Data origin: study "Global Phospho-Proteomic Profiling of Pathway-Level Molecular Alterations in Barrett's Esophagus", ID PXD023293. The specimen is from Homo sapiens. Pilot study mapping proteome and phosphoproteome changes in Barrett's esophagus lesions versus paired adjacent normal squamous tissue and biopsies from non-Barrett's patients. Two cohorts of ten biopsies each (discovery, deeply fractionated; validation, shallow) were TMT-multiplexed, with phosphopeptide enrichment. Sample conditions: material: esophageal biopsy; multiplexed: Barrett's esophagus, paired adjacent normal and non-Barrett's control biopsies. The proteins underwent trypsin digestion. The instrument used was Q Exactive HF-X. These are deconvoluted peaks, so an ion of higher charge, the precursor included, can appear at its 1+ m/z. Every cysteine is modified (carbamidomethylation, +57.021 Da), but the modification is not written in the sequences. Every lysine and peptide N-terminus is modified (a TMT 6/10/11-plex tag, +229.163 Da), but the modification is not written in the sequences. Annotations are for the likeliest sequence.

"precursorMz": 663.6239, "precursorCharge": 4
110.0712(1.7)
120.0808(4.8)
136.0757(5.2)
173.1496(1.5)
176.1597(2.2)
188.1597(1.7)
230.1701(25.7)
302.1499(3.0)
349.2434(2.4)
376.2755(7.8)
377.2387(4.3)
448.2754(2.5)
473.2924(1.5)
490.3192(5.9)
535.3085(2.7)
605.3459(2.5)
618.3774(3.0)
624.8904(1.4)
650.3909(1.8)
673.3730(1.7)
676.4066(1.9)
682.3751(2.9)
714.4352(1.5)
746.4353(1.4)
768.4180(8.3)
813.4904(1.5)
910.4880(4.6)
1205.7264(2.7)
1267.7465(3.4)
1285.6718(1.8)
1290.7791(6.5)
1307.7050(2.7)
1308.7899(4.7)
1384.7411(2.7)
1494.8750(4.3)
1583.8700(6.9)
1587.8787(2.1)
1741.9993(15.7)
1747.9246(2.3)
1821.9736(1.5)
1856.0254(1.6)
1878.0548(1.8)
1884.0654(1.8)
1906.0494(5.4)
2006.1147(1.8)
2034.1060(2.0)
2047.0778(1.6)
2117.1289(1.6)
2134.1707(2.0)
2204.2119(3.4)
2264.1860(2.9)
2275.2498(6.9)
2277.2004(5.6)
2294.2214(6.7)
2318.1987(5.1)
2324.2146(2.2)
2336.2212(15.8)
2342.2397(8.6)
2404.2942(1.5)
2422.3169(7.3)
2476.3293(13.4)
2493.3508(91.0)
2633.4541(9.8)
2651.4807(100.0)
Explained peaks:
2651.48 → precursor+
230.17 → whole tag
1742.00 → y10+
376.28 → y1+
2275.25 → y15+
490.32 → y2+
1906.05 → b12+
120.08 → Imm-F
910.49 → b6+
377.24 → b1+
1494.88 → b9+
1267.75 → b7+
2204.21 → y14+
618.38 → y3+
682.38 → b4+
535.31 → b3+
1384.74 → y9+
448.28 → b2+
349.24 → a1+
2034.11 → b13+
1878.05 → a12+
2006.11 → a13+
1285.67 → y8+
473.29 → y2-NH3+
746.44 → y4+
Best match: FASFIDKVQFLEQQNK with a sodium ion in place of a proton (+21.982 Da) (unlocalised) (confidence 0.90)
Protein match: Keratin, type II cytoskeletal 4 (KRT4, P19013) | Position in protein: 148-163